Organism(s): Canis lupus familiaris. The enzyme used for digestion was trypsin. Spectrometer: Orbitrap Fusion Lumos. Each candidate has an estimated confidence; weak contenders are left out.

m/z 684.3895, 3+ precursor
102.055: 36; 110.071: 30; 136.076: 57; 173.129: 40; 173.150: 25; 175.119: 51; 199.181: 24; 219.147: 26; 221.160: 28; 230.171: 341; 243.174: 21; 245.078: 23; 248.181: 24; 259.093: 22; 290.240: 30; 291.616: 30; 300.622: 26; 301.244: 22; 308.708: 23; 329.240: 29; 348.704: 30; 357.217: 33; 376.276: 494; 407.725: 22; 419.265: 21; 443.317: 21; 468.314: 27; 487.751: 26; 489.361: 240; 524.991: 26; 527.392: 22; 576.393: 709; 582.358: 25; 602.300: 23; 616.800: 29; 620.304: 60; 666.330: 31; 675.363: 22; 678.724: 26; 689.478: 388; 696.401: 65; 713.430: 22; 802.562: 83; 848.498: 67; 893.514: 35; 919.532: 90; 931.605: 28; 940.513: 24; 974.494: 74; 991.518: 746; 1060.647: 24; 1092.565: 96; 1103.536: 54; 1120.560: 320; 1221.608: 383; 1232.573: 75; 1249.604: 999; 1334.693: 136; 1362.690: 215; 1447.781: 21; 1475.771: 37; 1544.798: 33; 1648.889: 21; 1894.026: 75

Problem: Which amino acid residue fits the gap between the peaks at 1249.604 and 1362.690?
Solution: Measured gap 113.086 versus residue mass 113.084: a match to leucine or isoleucine (L/I).

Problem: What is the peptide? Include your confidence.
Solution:
1. (+229.16)-VRNNYDEEIISLK(+229.16)	99%

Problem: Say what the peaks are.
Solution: imm E = 102.06, imm Y = 136.08, cleaved tag = 230.17, b2(2+) = 243.17, int. DE = 245.08, int. EE = 259.09, a1 = 301.24, b1 = 329.24, b4-NH3(2+) = 348.70, b4(2+) = 357.22, y1 = 376.28, b2-NH3 = 468.31, b6-NH3(2+) = 487.75, y2 = 489.36, y3 = 576.39, b3-NH3 = 582.36, y4 = 689.48, b4-NH3 = 696.40, b4 = 713.43, y5 = 802.56, y6 = 931.61, b6-NH3 = 974.49, b6 = 991.52, y7 = 1060.65, a7 = 1092.57, b7-NH3 = 1103.54, b7 = 1120.56, a8 = 1221.61, b8-NH3 = 1232.57, b8 = 1249.60, a9 = 1334.69, b9 = 1362.69, a10 = 1447.78, b10 = 1475.77, b11-H2O = 1544.80

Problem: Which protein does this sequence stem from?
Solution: Desmoplakin (DSP, A0A8I3P212), residues 1354 to 1366.

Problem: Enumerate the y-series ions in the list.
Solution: y1, y2, y3, y4, y5, y6 and y7.

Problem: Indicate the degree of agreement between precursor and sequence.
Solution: theoretical_mz=684.3894; error=+0.1 ppm.

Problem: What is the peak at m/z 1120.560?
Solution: At m/z 1120.560 the ion is b7, which denotes the first 7 residues (VRNNYDE), charge 1+.